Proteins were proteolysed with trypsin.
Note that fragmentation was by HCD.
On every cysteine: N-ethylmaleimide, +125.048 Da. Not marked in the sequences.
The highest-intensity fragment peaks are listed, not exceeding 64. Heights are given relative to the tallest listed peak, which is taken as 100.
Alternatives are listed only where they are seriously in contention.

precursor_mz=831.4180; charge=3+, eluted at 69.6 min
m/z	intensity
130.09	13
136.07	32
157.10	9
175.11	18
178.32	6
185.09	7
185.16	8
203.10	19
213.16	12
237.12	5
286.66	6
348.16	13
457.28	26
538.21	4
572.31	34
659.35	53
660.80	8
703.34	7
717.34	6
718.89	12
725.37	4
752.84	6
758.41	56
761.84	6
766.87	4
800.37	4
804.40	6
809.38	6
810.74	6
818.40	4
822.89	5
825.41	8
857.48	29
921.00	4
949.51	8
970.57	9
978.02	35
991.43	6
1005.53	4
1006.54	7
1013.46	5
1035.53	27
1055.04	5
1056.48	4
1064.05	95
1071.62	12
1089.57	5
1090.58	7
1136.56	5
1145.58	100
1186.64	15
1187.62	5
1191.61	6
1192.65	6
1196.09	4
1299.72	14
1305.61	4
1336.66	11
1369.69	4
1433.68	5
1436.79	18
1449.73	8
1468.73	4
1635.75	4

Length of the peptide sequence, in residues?
Length: 23 residues.

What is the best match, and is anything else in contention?
1. TTYGN(deam)GGQYIHLDTLVVSPTAQR: 0.99

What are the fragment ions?
1145.58 y21++; 1064.05 y20++; 758.41 y7+; 659.35 y6+; 978.02 y18++; 572.31 y5+; 136.07 imm Y; 857.48 y8+; 1035.53 y19++; 203.10 b2+; 175.11 a2+; 1436.79 y13+; 1186.64 y11+; 1299.72 y12+; 348.16 b3-H2O+; 213.16 internal LV; 1071.62 y10+; 718.89 y13++; 970.57 y9+; 185.16 internal LV-CO; 825.41 precursor-H2O+++; 949.51 y17++; 185.09 b2-H2O+; 752.84 b14-H2O++; 286.66 y5++; 761.84 b14++; 809.38 b15-H2O++; 1055.04 y20-H2O++; 1136.56 y21-H2O++; 921.00 y16++; 538.21 b5+; 1635.75 b15+

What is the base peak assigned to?
mz=1145.58; ion=y21++; description=the last 21 residues (YGNGGQYIHLDTLVVSPTAQR), charge 2+

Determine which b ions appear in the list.
b2, b5, b14 and b15.

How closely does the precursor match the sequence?
The calculated m/z comes out at 831.4187, for an error of -0.9 ppm.

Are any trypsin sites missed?
No.